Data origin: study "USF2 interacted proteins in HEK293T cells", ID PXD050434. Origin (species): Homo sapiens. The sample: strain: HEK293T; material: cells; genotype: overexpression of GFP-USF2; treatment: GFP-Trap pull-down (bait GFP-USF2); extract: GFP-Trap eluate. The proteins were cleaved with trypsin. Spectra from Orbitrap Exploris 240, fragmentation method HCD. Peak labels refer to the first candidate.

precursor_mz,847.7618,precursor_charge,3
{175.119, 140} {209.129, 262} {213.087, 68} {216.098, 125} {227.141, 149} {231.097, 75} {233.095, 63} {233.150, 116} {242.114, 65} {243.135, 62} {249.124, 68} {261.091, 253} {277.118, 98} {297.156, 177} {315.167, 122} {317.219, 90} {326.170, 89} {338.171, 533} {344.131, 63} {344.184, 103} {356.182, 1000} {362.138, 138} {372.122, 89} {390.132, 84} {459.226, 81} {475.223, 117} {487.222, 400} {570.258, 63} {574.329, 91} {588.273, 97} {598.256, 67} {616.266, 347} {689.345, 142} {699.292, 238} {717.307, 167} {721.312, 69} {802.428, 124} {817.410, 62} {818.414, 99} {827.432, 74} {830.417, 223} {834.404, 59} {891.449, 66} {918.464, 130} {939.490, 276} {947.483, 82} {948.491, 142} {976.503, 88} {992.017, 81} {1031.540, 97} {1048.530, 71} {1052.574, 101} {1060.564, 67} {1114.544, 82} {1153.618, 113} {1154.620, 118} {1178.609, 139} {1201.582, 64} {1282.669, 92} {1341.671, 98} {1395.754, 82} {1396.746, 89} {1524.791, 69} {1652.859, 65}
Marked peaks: 317.219 -> y3 +GLK, 689.345 -> y6 +ENE, 802.428 -> y7 +L, 939.490 -> y8 +H, 1052.574 -> y9 +I, 1153.618 -> y10 +T, 1282.669 -> y11 +E, 1395.754 -> y12 +L, 1524.791 -> y13 +E, 1652.859 -> y14 +Q, 891.449 -> y15²⁺ +E, 1048.530 -> y18²⁺ +NSL, 315.167 -> b3 +VSQ, 818.414 -> y14-NH3²⁺, 297.156 -> b3-H2O, 326.170 -> internal-LET-H2O, 344.184 -> internal-LET, 1154.620 -> y10 M+1, 1396.746 -> y12 M+1
Match: VSQMNSLEQELETIHLENEGLK
Chance of being right: 90%
Modified residues: none
Calculated monoisotopic mass: 2540.2428 Da
Precursor error: +8.2 ppm
Bond coverage: 13 of 21
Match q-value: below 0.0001
Protein's organism: Homo sapiens
Order not shown by the fragments: V1-Q3, N5-L7, E17-E19, G20-K22